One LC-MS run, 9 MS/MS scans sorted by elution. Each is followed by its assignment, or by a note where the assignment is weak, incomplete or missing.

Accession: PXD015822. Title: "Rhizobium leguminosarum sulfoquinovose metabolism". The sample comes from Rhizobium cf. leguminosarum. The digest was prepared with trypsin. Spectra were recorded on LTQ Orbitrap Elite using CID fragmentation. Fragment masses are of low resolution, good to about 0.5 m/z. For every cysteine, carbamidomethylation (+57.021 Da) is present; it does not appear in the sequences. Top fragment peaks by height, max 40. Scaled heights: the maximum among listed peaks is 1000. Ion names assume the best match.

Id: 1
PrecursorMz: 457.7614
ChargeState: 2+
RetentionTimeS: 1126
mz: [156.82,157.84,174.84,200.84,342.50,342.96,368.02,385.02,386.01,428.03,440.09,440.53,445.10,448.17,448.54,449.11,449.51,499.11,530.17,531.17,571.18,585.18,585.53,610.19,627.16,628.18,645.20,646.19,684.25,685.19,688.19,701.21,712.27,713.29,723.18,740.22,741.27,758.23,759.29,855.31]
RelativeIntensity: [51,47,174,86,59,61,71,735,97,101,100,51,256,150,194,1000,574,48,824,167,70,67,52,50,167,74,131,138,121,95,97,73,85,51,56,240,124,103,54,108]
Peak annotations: 174.84 y1 | 530.17 y4 | 645.20 y5 | 758.23 y6 | 385.02 b3 | 499.11 b4 | 627.16 b5 | 740.22 b6 | 368.02 b3-NH3 | 610.19 b5-NH3 | 723.18 b6-NH3 | 712.27 a6 | 448.54 p-H2O++ | 449.51 p-NH3++ | 386.01 b3 M+1 | 531.17 y4 M+1 | 759.29 y6 M+1
Likeliest peptide: RIDNQLR
Estimated probability: 0.95

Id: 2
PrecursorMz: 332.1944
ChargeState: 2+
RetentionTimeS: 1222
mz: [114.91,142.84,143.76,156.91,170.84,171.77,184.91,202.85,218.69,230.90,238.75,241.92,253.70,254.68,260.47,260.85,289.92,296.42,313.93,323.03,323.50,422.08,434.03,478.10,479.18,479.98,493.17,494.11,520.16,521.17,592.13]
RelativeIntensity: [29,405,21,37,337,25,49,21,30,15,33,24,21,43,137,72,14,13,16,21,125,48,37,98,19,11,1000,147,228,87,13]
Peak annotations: none
Likeliest peptide: no reliable match

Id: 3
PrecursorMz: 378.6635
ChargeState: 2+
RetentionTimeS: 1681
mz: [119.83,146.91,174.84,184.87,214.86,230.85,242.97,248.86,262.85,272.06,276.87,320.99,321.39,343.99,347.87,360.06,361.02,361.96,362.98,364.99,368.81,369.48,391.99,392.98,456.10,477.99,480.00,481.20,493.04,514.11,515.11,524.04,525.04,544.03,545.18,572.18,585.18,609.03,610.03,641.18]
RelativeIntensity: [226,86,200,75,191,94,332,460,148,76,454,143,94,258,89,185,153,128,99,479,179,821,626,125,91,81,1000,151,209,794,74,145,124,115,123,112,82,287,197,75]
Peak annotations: none
Likeliest peptide: unidentified

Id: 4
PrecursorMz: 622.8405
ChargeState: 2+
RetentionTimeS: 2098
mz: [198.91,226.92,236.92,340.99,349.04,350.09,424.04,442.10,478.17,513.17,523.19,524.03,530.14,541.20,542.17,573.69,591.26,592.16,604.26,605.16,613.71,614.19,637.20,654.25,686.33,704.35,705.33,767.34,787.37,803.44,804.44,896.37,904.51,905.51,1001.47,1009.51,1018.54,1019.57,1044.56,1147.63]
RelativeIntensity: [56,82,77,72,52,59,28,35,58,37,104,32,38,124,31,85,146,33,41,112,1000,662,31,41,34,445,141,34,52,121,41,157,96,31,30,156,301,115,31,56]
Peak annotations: none
Likeliest peptide: unknown

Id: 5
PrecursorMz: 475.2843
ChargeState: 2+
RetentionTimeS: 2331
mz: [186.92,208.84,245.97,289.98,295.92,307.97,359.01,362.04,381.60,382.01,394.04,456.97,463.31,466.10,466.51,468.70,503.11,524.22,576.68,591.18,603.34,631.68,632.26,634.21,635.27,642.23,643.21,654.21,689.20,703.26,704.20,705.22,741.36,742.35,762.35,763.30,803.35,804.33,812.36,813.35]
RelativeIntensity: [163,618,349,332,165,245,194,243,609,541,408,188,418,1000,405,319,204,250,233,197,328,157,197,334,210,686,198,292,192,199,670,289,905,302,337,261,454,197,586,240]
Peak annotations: 245.97 y2 | 359.01 y3 | 642.23 y5 | 741.36 y6 | 812.36 y7 | 208.84 b2 | 307.97 b3 | 591.18 b5 | 704.20 b6 | 803.35 b7 | 289.98 b3-H2O | 466.10 p-H2O++ | 643.21 y5 M+1 | 705.22 b6 M+1 | 742.35 y6 M+1 | 804.33 b7 M+1 | 813.35 y7 M+1
Likeliest peptide: HAVPWLVK
Estimated probability: 0.90

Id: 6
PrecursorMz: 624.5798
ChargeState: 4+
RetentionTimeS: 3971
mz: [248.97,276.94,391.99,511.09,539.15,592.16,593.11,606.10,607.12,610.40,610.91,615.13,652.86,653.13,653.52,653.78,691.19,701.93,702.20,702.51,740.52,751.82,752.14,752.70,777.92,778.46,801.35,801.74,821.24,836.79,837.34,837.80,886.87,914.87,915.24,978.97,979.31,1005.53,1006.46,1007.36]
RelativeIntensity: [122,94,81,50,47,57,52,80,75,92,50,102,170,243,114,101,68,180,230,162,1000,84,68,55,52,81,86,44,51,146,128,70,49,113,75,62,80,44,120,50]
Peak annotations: 751.82 y15++ | 801.35 y16++ | 836.79 y17++ | 914.87 y19++ | 610.40 y19+++ | 979.31 y21++ | 653.13 y21+++ | 702.20 y22+++ | 740.52 y23+++ | 276.94 b2 | 391.99 b3 | 539.15 b4
Likeliest peptide: YLDFGAGVAVTSVGHSNPHVVGALK
Estimated probability: 0.90

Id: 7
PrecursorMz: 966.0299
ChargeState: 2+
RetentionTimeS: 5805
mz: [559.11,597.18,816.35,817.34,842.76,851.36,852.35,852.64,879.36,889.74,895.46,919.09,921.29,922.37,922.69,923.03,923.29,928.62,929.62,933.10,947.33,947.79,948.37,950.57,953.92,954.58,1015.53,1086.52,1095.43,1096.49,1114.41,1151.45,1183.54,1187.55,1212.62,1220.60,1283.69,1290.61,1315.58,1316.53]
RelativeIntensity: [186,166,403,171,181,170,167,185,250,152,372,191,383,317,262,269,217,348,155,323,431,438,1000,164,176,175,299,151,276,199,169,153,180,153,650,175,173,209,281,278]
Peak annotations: none
Likeliest peptide: unknown

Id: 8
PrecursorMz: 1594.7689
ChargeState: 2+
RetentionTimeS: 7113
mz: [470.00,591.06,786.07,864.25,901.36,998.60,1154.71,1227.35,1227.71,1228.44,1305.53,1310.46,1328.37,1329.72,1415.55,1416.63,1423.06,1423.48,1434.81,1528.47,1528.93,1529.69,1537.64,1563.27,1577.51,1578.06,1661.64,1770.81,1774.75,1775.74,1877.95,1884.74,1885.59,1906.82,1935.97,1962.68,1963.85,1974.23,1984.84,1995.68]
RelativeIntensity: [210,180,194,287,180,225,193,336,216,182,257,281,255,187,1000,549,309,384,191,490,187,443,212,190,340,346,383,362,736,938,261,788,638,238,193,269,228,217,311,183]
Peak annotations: none
Likeliest peptide: unassigned

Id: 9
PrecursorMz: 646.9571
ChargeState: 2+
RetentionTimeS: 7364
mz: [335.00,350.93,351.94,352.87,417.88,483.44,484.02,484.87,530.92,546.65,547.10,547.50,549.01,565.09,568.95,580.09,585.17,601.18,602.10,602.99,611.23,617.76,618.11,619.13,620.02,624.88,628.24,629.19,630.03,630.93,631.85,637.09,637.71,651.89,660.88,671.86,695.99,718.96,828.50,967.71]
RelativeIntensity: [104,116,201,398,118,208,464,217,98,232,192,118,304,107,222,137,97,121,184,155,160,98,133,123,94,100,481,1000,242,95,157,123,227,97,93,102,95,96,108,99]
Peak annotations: none
Likeliest peptide: none found